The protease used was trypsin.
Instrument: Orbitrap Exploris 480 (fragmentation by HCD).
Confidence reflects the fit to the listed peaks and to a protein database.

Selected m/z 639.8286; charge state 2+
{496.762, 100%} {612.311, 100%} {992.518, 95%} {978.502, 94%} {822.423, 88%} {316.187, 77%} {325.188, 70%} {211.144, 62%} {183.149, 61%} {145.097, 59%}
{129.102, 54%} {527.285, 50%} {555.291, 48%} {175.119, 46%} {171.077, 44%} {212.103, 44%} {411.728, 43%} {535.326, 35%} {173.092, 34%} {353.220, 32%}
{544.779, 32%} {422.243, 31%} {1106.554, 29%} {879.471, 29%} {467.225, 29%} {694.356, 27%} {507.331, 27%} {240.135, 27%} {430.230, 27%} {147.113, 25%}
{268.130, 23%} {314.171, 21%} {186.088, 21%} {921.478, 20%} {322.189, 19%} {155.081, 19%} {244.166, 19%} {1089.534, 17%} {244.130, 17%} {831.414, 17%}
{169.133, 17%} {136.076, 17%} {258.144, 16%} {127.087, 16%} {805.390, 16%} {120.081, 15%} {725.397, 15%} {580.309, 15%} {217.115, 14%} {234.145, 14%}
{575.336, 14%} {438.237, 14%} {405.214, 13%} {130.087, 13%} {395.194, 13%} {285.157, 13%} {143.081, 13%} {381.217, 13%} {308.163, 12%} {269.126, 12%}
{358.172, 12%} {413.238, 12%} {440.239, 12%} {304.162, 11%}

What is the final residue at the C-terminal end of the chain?
Arginine, symbol R.

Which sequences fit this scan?
TAQGVQNLYER (almost certain)

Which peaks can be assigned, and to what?
136.076	Imm-Y
145.097	a2
155.081	b2-H2O
173.092	b2
175.119	y1
285.157	internal-QGV
304.162	y2
358.172	b4
467.225	y3
544.779	y9-H2O²⁺
580.309	y4
694.356	y5
805.390	y6-NH3
921.478	y7
978.502	y8
1089.534	y9-NH3
1106.554	y9